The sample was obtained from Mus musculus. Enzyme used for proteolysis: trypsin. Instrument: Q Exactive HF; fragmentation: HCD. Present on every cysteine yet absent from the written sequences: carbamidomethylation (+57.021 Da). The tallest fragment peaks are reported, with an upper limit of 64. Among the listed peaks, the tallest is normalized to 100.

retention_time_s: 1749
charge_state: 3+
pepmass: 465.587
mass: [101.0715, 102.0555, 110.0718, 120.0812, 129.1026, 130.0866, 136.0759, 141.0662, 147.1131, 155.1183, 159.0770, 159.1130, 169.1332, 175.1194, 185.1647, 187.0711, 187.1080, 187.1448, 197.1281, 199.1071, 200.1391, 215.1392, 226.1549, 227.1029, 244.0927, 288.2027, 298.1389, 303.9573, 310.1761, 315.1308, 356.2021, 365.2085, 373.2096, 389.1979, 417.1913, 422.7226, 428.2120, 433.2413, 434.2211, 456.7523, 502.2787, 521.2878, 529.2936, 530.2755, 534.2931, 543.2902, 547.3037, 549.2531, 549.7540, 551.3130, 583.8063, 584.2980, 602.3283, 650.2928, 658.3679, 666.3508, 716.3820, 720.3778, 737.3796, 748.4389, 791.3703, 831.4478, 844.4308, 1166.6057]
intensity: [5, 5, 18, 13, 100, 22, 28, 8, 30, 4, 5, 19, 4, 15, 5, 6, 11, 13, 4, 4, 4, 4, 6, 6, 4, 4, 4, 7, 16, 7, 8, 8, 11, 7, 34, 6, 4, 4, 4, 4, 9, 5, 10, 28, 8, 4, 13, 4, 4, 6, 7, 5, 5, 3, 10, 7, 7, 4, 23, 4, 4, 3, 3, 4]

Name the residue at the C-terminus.
K, lysine.

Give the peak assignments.
101.0715 is imm(Q) | 102.0555 is imm(E) | 129.1026 is y1-H2O | 130.0866 is y1-NH3 | 136.0759 is imm(Y) | 147.1131 is y1 | 310.1761 is y2 | 315.1308 is internal ADQ | 356.2021 is b6-H2O²⁺ | 365.2085 is b6²⁺ | 389.1979 is a3 | 417.1913 is b3 | 422.7226 is b7²⁺ | 428.2120 is internal ADQL | 433.2413 is y7²⁺ | 502.2787 is a4 | 530.2755 is b4 | 534.2931 is y4-NH3 | 543.2902 is b9²⁺ | 551.3130 is y4 | 658.3679 is b5 | 666.3508 is y5 | 737.3796 is y6 | 844.4308 is b7

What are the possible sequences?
{"RMELKADQLYK": "99%"}

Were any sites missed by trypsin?
2: after R1 and K5.